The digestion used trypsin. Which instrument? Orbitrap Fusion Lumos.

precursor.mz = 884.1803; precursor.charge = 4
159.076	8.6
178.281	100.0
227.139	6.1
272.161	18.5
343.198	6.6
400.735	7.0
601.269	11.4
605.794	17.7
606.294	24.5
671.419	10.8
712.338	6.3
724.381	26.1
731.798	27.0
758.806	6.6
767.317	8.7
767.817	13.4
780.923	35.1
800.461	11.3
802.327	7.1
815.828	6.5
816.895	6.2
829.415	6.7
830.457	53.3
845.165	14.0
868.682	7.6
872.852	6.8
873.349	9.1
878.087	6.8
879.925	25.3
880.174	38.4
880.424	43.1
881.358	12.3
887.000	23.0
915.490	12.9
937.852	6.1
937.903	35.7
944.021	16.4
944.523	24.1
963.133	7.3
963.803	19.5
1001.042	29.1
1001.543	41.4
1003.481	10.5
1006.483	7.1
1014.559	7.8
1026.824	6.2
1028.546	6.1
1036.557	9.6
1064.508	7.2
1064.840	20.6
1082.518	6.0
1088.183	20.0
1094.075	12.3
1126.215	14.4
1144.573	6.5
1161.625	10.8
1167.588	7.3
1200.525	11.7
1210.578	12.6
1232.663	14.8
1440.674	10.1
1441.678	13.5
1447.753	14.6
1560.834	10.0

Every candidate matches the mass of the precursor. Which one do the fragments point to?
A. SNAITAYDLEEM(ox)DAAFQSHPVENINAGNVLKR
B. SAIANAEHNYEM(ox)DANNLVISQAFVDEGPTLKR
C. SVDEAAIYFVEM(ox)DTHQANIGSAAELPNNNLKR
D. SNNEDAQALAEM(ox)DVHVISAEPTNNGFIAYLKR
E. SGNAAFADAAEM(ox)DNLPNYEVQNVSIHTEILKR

It is B, SAIANAEHNYEM(ox)DANNLVISQAFVDEGPTLKR. Per candidate, the matched b and y ions number 2 for A, 28 for B, 0 for C, 0 for D and 0 for E.

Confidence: very strong, 99%
Assigned peaks: b2 at 159.076, b3 at 272.161, b4 at 343.198, y7++ at 400.735, y6 at 671.419, y13++ at 724.381, b13++ at 731.798, b14-NH3++ at 758.806, b14++ at 767.317, b14++ isotope at 767.817, y14++ at 780.923, y7 at 800.461, b15-NH3++ at 815.828, y15++ at 830.457, b16-NH3++ at 872.852, b16-NH3++ isotope at 873.349, p-NH3++++ at 879.925, p-NH3++++ isotope at 880.174, p-NH3++++ 2nd isotope at 880.424, b16++ at 881.358, y16++ at 887.000, y8 at 915.490, b17++ at 937.903, y17++ at 944.021, y17++ isotope at 944.523, y18++ at 1001.042, y18++ isotope at 1001.543, y9 at 1014.559, y19++ at 1036.557, y28+++ at 1064.508, y28+++ isotope at 1064.840, y29+++ at 1088.183, y20++ at 1094.075, y10 at 1161.625, y21++ at 1167.588, b11 at 1200.525, y11 at 1232.663, y13 at 1447.753, y14 at 1560.834